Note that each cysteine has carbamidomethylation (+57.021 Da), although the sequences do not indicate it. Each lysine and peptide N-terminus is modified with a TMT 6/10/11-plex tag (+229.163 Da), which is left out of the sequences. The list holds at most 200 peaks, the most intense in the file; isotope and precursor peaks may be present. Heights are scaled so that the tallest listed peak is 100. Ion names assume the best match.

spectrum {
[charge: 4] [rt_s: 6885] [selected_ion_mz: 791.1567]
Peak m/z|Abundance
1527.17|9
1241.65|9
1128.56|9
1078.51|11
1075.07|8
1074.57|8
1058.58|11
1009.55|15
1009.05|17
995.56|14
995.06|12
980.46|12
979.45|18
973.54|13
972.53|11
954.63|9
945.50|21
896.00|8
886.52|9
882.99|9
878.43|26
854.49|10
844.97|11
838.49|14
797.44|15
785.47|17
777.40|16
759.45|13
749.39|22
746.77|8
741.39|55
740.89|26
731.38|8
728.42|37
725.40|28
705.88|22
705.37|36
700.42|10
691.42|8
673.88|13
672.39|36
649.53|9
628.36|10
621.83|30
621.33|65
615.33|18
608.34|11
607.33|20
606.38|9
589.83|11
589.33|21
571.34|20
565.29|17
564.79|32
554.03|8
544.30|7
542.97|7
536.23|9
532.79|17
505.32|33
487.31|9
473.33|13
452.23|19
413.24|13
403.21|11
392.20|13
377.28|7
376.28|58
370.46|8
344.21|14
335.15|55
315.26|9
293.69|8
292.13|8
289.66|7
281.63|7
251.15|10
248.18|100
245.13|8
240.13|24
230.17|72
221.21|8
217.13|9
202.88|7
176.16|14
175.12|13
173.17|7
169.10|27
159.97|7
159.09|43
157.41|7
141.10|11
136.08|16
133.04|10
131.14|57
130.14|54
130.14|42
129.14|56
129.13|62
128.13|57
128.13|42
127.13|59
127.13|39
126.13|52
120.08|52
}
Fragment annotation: 175.12 = y1 +R; 335.15 = y2 +C; 777.40 = y6; 979.45 = y8 +SD; 1078.51 = y9 +V; 452.23 = b6²⁺; 1128.56 = b9 +APG; 564.79 = b9²⁺; 1241.65 = b10 +I; 621.33 = b10²⁺; 705.37 = b12²⁺ +PA; 740.89 = b13²⁺ +A; 797.44 = b14²⁺ +L; 240.13 = internal PAA; 292.13 = internal FGS; 120.08 = immonium F; 133.04 = immonium C(cam); 230.17 = intact tag; 126.13 = reporter ion; 127.13 = reporter ion; 127.13 = reporter ion; 128.13 = reporter ion; 128.13 = reporter ion; 129.13 = reporter ion; 129.14 = reporter ion; 130.14 = reporter ion; 130.14 = reporter ion; 131.14 = reporter ion; 565.29 = b9²⁺+i; 621.83 = b10²⁺+i; 705.88 = b12²⁺+i; 980.46 = y8+i
Assignment: RM[+15.9949]PGTDAPGIPAALAFGSQVSDTLLDCR [probable]
Molecular formula: C132[13C]4H222N37[15N]O44S2 | Backbone bonds with an ion: 11 of 27 | From protein: Dynactin subunit 1 (Dctn1, O08788) | Residues: 804-831 | Neutral mass: 3160.598 Da | Order taken from the database: R1-D6, A7-G9, P11-A12, A15-Q19, S21-D22, T23-D26

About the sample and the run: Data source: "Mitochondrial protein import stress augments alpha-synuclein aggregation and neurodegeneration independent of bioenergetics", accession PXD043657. Derived from Mus musculus. Recorded for this sample: material: spinal cord, Triton X-100 insoluble fraction; extract: 0.5% Triton X-100 insoluble fraction. The digesting enzyme was trypsin. Instrument used: Orbitrap Fusion Lumos.